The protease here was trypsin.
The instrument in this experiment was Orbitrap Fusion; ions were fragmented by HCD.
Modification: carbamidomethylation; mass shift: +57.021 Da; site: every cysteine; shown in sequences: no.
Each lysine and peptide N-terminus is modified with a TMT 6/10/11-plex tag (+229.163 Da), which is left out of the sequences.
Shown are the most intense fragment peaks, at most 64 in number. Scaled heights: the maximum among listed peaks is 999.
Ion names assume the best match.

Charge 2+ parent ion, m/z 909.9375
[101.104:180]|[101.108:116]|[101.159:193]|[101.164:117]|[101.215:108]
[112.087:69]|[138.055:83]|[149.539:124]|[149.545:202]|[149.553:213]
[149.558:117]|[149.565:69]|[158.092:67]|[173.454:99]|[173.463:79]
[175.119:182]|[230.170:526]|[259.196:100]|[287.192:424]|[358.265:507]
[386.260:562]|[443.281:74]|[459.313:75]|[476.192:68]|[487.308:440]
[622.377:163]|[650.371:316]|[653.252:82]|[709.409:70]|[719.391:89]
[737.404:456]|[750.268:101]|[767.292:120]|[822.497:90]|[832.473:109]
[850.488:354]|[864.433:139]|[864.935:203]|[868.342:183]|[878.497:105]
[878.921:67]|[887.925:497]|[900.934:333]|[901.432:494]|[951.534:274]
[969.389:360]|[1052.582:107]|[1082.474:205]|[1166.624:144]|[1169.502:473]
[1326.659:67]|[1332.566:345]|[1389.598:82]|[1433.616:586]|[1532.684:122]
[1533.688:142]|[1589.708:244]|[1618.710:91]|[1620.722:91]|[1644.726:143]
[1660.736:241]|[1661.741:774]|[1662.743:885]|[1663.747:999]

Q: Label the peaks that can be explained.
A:
mz,ion
175.12,y1
653.25,y5
767.29,y6
868.34,y7
969.39,y8
1082.47,y9
1169.50,y10
1332.57,y11
1433.62,y12
1532.68,y13
287.19,b1
386.26,b2
487.31,b3
650.37,b4
737.40,b5
850.49,b6
951.53,b7
1052.58,b8
1166.62,b9
1326.66,b10
158.09,y1-NH3
476.19,y4-NH3
750.27,y6-NH3
719.39,b5-H2O
832.47,b6-H2O
259.20,a1
358.27,a2
459.31,a3
622.38,a4
709.41,a5
822.50,a6
900.93,prec-H2O++
901.43,prec-NH3++
112.09,R-NH3 immonium
230.17,intact tag
1533.69,y13 M+1

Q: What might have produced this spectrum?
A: GVTYSLTTNCCTGR 99%

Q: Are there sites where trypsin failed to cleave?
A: Count: 0.

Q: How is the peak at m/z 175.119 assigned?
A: The signal at m/z 175.119 corresponds to y1, namely the last residue (R), charge 1+.

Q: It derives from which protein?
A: Sperm acrosome membrane-associated protein 4 (SPACA4, Q8TDM5), residues 81 to 94.